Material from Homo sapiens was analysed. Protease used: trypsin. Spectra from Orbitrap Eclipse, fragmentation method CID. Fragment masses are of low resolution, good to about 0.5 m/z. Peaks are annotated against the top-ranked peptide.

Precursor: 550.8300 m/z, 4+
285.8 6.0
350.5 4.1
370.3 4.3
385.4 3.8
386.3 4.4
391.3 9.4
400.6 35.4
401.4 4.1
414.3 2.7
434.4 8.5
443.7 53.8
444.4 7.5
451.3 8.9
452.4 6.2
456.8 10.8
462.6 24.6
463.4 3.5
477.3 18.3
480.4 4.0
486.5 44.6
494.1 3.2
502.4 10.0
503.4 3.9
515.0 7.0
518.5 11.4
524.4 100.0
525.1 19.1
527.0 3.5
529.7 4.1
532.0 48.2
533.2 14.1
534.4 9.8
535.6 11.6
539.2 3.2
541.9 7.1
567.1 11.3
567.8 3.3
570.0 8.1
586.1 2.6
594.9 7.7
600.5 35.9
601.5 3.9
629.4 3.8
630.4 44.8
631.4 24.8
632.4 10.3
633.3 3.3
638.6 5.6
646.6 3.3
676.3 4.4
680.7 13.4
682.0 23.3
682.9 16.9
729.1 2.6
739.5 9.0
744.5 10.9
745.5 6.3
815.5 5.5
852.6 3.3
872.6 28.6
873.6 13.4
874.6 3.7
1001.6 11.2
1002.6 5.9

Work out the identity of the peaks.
{"b8^3+": 486.5, "y4": 502.4, "y4 iso1": 503.4, "y11^3+ or b9^3+": 524.4, "b4^2+": 532.0, "b10^3+": 567.1, "y10^2+": 570.0, "b5^2+ or y13^3+": 600.5, "b3": 630.4, "y5": 631.4, "y5 iso1": 632.4, "b8^2+": 729.1, "y6": 744.5, "y6 iso1": 745.5, "y7": 815.5, "y8": 872.6, "y8 iso1": 873.6, "y9": 1001.6, "y9 iso1": 1002.6}

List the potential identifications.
{"(+304.21)-PLDK(+304.21)HEGALETLLR": "99%"}

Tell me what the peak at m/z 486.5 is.
Ion b8^3+ is the peak at m/z 486.5: the first 8 residues (PLDKHEGA), charge 3+.